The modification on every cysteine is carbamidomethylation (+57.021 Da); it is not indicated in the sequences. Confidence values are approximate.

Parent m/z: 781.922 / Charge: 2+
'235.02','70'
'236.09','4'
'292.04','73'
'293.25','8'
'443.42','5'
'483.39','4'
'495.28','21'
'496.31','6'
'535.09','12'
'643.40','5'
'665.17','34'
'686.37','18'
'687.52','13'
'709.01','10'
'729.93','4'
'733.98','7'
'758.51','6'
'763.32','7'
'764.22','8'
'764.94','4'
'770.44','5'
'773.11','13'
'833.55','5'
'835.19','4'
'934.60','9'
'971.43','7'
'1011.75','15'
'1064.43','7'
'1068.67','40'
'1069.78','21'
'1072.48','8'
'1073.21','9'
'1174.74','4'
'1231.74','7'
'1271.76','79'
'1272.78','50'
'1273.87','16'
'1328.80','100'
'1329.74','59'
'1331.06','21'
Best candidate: no confident match

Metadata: Sample organism: Mus musculus. Recorded for this sample: strain: C57BL/6J; material: soleus muscle; treatment: spaceflight. Proteolysis was carried out with trypsin. These spectra were measured on LTQ Orbitrap Elite. Expect fragment mass errors of up to 0.5 m/z.